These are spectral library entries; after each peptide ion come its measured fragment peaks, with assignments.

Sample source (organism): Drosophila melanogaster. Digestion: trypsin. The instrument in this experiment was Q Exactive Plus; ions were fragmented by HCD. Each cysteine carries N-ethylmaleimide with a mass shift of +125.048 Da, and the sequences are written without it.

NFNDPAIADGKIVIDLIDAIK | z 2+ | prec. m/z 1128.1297
    234.124	9 a2
    262.119	13 b2
    331.234	14 y3
    446.261	12 y4
    455.214	10
    474.162	7 b4-NH3
    491.189	18 b4
    533.238	12
    554.283	17
    659.279	10 b6
    672.429	14 y6
    687.320	44
    768.379	7
    772.362	20 b7
    786.388	49
    787.457	8 y7
    843.400	8 b8
    883.028	72 y17++
    899.472	24
    931.454	8
    940.541	8 y18++
    958.424	7 b9
    997.561	10 y19++
    999.609	8 y9
    1112.695	10 y10
    1119.608	24 precursor-NH3++
    1177.621	24
    1178.623	26
    1241.620	86
    1242.622	100
    1297.810	17 y12
    1354.705	18
    1355.706	34 b13
    1412.838	14 y13
    1467.787	12
    1468.788	26 b14
    1483.874	30 y14
    1583.807	7 b15
    1682.887	9
    1765.051	15 y17
Confidence: highly likely

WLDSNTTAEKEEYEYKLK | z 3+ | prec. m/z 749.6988
    159.092	32 Imm-W
    170.060	16
    200.144	8
    214.155	6
    255.149	27
    260.197	7 y2
    272.176	56 a2
    283.144	8
    300.171	14 b2
    315.203	7
    398.171	6
    551.356	6 y4
    571.861	6
    648.311	15
    718.412	7
    734.699	20
    738.352	6
    739.880	8
    740.376	9
    744.024	33 precursor-NH3+++
    765.888	6 y12++
    778.361	6
    795.414	5
    816.412	7 y13++
    843.462	6 y6
    849.398	13
    873.436	6 y14++
    901.410	5
    916.949	23 y15++
    948.465	7
    965.459	8 y16-H2O++
    965.956	13 y16-NH3++
    974.463	100 y16++
    995.465	5
    1031.005	35 y17++
    1049.995	6
    1071.559	6
    1101.548	6 y8
    1255.620	8
    1295.615	6
Confidence: almost certain

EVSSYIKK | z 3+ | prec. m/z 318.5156
    70.066	9
    72.082	33 Imm-V
    84.045	27 Imm-E-H2O
    84.081	13 Imm-K-NH3
    86.097	30 Imm-L/I
    102.056	7 a1
    104.053	10
    129.066	7
    129.103	39 y1-H2O
    130.087	8 y1-NH3
    136.076	18 Imm-Y
    137.117	6
    147.077	21
    147.113	17 y1
    155.118	6
    175.072	15
    175.119	5
    183.113	100
    201.123	9 a2
    211.108	9 b2-H2O
    223.108	9
    242.187	6
    269.096	9
    274.166	15
    275.208	9 y2
    276.167	16
    276.182	7 y4++
    277.623	8
    286.629	17
    354.208	6 y6-H2O++
    363.213	48 y6++
    371.228	5
    388.292	10 y3
    393.250	7
    450.271	5
    506.253	6
    509.318	7
    551.356	17 y4
    572.250	7
    638.388	6 y5
Confidence: almost certain

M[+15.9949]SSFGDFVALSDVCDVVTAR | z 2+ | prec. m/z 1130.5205
    175.119	10 y1
    185.128	5 int AL
    235.075	21 b2
    246.157	6 y2
    304.097	6 b3-H2O
    322.107	7 b3
    347.204	17 y3
    446.273	12 y4
    451.165	7 b4-H2O
    545.341	13 y5
    623.208	5 b6-H2O
    641.223	10 b6
    660.369	5 y6
    770.283	8 b7-H2O
    788.291	7 b7
    823.363	5 b8-CH4SO
    869.351	9 b8-H2O
    887.361	10 b8
    888.432	14 y7
    935.939	5
    940.388	5 b9-H2O
    957.964	8
    958.381	6
    958.485	5
    987.493	14 y8
    1071.477	5 b10
    1102.521	21 y9
    1189.553	68 y10
    1245.610	7
    1283.595	7
    1284.617	5 y11-H2O
    1290.724	4
    1302.637	50 y11
    1373.676	100 y12
    1472.744	33 y13
    1619.814	18 y14
    1734.830	7 y15
    1791.862	21 y16
    1938.933	6 y17
    1939.934	7 y17 isotope
Confidence: almost certain